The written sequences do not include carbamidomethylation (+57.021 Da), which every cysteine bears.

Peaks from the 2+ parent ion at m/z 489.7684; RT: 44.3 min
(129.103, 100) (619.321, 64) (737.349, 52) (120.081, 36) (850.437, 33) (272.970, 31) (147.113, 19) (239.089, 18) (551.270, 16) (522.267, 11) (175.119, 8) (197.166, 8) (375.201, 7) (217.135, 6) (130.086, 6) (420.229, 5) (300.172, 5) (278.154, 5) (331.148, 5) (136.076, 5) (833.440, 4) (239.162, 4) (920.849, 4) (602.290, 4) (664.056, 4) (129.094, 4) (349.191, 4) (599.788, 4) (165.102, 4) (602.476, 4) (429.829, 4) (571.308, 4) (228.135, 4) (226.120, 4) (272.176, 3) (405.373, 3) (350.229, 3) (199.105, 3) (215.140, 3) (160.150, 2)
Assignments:
147.11  y1 +K
278.15  y2 +M
349.19  y3 +A
420.23  y4 +A
551.27  y5 +M
737.35  y6 +W
850.44  y7 +L
129.10  y1-H2O
130.09  y1-NH3
Proposed sequence: KLWMAAMK, probability 99%
Modified residues: none
Theoretical neutral mass: 977.5191 Da
Mass error: +3.2 ppm
Protein: Glutathione S-transferase omega-1 (GSTO1, P78417)
Residues: 200-207
Protein's organism: Homo sapiens
Observed mass: 977.522 Da
Stretches of unproven order: none

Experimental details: The sample under study is from Homo sapiens. Fragmentation method: HCD.